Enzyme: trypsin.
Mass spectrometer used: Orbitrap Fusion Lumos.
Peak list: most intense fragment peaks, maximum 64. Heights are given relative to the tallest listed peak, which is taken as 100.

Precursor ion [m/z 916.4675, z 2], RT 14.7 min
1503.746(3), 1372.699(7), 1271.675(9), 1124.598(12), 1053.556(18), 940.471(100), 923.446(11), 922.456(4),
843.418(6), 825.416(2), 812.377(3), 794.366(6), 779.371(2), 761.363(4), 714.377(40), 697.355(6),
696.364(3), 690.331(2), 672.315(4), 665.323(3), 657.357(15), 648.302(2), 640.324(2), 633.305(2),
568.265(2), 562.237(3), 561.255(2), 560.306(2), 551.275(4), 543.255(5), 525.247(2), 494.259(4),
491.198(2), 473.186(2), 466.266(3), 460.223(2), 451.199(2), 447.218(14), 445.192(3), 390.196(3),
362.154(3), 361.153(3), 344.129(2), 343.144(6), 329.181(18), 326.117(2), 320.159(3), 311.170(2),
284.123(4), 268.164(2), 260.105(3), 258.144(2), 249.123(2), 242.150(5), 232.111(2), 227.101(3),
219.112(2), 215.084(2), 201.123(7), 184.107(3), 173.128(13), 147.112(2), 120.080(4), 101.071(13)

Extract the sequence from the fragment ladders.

With m/z 916.4675 and charge 2+, the precursor has a neutral mass of 1830.920 Da.

For the y series, read from the C-terminus and start from water plus a proton (19.018):
y1 147.112: +128.094 = K
y3 390.196: +243.084 = tentatively D + Q, or E + N, or G + W, order unknown
y4 447.218: +57.022 = G
y5 560.306: +113.088 = L/I
y6 657.357: +97.051 = P
y7 714.377: +57.020 = G
y8 843.418: +129.041 = E
y9 940.471: +97.053 = P
y10 1053.556: +113.085 = L/I
y11 1124.598: +71.042 = A
y12 1271.675: +147.077 = F
y14 1503.746: +232.071 = tentatively M + T, order unknown
The last y ion falls 328.18 short of MH+, which corresponds to a gap, not read here

b series, reading in from the N-terminus, initial value a proton (1.007):
b2 201.123: +200.116 = tentatively L/I + S, or T + V, order unknown
b3 329.181: +128.058 = Q
b4 460.223: +131.042 = M
b 779.371: +319.148 = tentatively R + Y, order unknown

Given the precursor mass, the b ion at 460.223 and the y ion at 1271.675 break bonds that are 101.04 apart: T

What the steps support is [200.116]QMTFALPEGPLG[243.084]K; they leave the rest open. Read L as L or I.

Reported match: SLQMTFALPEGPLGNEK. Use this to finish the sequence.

- SL: calculated 200.116, observed 200.116
- NE: calculated 243.086, observed 243.084
The peptide's calculated mass is 1830.919 Da.

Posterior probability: 99%
Explained peaks: 101.071 -> imm Q; 120.080 -> imm F; 147.112 -> y1; 173.128 -> a2; 201.123 -> b2; 219.112 -> int FA; 227.101 -> int PE; 232.111 -> int QM-CO; 242.150 -> int LQ; 249.123 -> int TF; 258.144 -> y2-H2O; 260.105 -> int QM; 268.164 -> int GPL; 284.123 -> int PEG; 311.170 -> b3-H2O; 320.159 -> int TFA; 329.181 -> b3; 343.144 -> int QMT-H2O; 361.153 -> int QMT; 390.196 -> y3; 447.218 -> y4; 451.199 -> int MTFA; 460.223 -> b4; 494.259 -> int PEGPL; 543.255 -> b5-H2O; 560.306 -> y5; 640.324 -> y6-NH3; 657.357 -> y6; 690.331 -> b6-H2O; 696.364 -> y7-H2O; 697.355 -> y7-NH3; 714.377 -> y7; 761.363 -> b7-H2O; 779.371 -> b7; 825.416 -> y8-H2O; 843.418 -> y8; 922.456 -> y9-H2O; 923.446 -> y9-NH3; 940.471 -> y9; 1053.556 -> y10; 1124.598 -> y11; 1271.675 -> y12; 1372.699 -> y13; 1503.746 -> y14